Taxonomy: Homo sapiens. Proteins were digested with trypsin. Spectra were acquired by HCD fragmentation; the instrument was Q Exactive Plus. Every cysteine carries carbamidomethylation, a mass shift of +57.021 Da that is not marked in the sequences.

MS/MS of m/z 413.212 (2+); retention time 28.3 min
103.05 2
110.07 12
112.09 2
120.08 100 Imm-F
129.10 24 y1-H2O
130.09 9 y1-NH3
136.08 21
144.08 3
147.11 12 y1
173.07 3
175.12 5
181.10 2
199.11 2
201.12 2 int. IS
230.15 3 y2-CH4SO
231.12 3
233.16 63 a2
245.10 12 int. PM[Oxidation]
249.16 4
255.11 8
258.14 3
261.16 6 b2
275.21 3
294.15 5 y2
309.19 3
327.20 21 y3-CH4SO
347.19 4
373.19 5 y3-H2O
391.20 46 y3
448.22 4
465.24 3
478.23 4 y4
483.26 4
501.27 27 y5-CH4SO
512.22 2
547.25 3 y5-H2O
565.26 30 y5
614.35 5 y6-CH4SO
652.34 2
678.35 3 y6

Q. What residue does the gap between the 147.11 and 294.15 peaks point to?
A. The step is 147.04; methionine (M) with oxidation has residue mass 147.04 and matches it.

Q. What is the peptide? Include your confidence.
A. FISSPM[Oxidation]K [0.99]

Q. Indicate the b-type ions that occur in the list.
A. b2.

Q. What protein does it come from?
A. Cation-independent mannose-6-phosphate receptor (IGF2R, P11717), residues 551 to 557.

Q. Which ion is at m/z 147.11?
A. The ion y1 gives the peak at m/z 147.11; it corresponds to the last residue (K), charge 1+.